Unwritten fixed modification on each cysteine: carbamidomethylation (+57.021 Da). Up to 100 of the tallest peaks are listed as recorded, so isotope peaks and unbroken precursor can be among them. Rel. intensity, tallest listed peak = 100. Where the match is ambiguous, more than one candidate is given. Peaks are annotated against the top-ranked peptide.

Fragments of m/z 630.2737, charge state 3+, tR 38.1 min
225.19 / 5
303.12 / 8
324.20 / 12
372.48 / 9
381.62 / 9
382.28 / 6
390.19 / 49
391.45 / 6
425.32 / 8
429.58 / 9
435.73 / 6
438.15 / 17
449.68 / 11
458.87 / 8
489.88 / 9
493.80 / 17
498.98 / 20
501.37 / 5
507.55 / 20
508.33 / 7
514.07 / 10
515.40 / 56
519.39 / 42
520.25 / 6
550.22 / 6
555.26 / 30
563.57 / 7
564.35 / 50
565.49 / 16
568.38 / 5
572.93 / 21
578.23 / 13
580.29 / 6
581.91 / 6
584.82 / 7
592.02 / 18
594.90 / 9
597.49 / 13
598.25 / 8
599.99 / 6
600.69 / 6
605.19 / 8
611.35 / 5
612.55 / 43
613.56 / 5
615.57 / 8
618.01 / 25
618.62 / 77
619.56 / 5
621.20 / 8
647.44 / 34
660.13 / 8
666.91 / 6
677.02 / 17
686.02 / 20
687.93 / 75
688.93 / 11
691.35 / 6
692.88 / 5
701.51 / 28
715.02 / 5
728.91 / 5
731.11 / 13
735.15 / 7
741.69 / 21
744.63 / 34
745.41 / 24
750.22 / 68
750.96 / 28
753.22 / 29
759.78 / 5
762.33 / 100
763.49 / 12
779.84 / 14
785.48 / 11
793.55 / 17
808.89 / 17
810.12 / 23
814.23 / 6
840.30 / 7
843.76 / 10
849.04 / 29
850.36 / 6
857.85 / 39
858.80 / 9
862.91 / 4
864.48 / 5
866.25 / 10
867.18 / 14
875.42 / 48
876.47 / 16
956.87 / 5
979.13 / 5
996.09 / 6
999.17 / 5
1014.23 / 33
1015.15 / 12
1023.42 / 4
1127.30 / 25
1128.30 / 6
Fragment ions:
| m/z | ion |
|---|---|
| 303.12 | y2 +QR |
| 390.19 | y3 +S |
| 519.39 | y4 +E |
| 647.44 | y5 +Q |
| 324.20 | y5 2+ |
| 762.33 | y6 +D |
| 875.42 | y7 +L |
| 555.26 | y9 2+ +SF |
| 612.55 | y10 2+ +N |
| 744.63 | y12 2+ +S(+79.97)P |
| 867.18 | b8 |
| 1014.23 | b9 +F |
| 507.55 | b9 2+ |
| 1127.30 | b10 +L |
| 564.35 | b10 2+ |
| 686.02 | b12 2+ +DQ |
| 750.22 | b13 2+ +E |
| 857.85 | b15 2+ +SQ |
| 759.78 | y13-H3PO4 2+ |
| 568.38 | b6-H3PO4 |
| 425.32 | b8-H2O 2+ |
| 458.87 | b9-H3PO4 2+ |
| 515.40 | b10-H3PO4 2+ |
| 572.93 | b11-H3PO4 2+ |
| 677.02 | b12-H2O 2+ |
| 701.51 | b13-H3PO4 2+ |
| 849.04 | b15-H2O 2+ |
| 808.89 | y13 2+ or b15-H3PO4 2+ |
| 520.25 | y4 M+1 |
| 763.49 | y6 M+1 |
| 876.47 | y7 M+1 |
| 1015.15 | b9 M+1 |
| 1128.30 | b10 M+1 |
Best match: KGSES(+79.97)PNSFLDQESQR - 0.80 or KGS(+79.97)ESPNSFLDQESQR - 0.20
The peaks do not settle the modification site.
Protein: Connector enhancer of kinase suppressor of ras 3 (Cnksr3, Q8BMA3) | Location: 379-394 | Taxon: Mus musculus | Precursor neutral mass: 1887.799 Da

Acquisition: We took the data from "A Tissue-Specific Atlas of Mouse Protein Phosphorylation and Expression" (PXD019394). Taxon: Mus musculus. The sample: run type: fraction series; material: testis; extract: phosphopeptides, SCX-IMAC enrichment; fraction: 10. Cleaved with trypsin. Instrument and fragmentation method: LTQ Orbitrap, CID. Fragment tolerance: 0.5 m/z.